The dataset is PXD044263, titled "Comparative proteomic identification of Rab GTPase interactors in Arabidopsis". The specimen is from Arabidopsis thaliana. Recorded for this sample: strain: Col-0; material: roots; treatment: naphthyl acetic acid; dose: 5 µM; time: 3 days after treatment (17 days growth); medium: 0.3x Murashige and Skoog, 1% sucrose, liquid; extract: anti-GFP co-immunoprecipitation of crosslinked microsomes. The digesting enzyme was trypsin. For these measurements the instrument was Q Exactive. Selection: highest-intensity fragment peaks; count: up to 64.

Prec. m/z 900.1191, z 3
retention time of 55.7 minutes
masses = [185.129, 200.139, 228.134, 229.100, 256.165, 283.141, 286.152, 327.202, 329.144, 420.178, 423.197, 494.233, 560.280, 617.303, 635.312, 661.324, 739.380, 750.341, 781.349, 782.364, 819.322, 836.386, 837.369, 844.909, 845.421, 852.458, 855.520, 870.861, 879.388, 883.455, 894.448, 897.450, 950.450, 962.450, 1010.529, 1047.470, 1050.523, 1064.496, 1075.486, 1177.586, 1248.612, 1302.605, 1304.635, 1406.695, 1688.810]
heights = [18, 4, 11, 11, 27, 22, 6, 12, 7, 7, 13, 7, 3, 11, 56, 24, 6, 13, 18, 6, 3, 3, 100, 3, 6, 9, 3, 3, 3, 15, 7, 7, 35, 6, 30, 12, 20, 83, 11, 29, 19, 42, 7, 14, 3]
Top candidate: ALAAQEAAGNLPGQGTAINISDSSATNR
Est. probability: 0.90
Chemical formula: C110H184N36O43 | Calculated monoisotopic mass: 2697.3318 Da | Error: +1.4 ppm | Protein match: Ras-related protein RABA2b (RABA2B, Q9LNW1) | Position in protein: 181-208 | Taxon: Arabidopsis thaliana | Neutral mass: 2697.335 Da
Annotated peaks: y8 = 837.369; y10 = 1064.496; y6 = 635.312; y9 = 950.450; b11 = 1010.529; y11 = 1177.586; b3 = 256.165; int. PGQ = 283.141; y12 = 1248.612; b2 = 185.129; y14 = 1406.695; y7 = 750.341; y10-NH3 = 1047.470; b4 = 327.202; y6-H2O = 617.303; int. NL = 228.134; int. AQE = 329.144; b10 = 897.450; p-NH3 3+ = 894.448; int. NL-CO = 200.139; y17 = 1688.810; y17 2+ = 844.909; y17-NH3 2+ = 836.386